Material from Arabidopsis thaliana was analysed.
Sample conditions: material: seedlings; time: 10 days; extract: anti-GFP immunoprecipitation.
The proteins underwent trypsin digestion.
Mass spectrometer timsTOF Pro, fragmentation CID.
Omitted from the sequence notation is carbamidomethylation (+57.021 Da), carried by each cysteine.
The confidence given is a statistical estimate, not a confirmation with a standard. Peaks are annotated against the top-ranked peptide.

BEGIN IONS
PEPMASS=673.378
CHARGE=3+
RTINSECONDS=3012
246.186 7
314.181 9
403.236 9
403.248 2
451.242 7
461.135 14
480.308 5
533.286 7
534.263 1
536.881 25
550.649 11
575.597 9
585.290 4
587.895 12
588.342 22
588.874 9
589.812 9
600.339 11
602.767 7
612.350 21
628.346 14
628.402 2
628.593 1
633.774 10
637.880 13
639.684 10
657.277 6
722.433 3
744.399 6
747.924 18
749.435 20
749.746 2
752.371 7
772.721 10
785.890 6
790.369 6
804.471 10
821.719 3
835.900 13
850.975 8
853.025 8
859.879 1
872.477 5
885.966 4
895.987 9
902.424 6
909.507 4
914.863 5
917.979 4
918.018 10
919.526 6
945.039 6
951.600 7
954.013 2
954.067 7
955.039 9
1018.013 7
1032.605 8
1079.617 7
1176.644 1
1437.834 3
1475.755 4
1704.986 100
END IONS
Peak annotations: 246.186 is y2; 588.342 is y10^2+; 637.880 is y11^2+; 1437.834 is y12; 747.924 is y13^2+; 804.471 is y14^2+; 1704.986 is y15; 314.181 is b3; 744.399 is b7
Shortlist:
1) LAEPIGYVPKEDILYAVK - fairly confident, 90%
Elemental formula: C96H152N20O27
Theoretical neutral mass: 2017.1136 Da
Bond coverage: 7 of 17
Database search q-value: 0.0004
Stretches of unproven order: L1-E3, P9-A16, V17-K18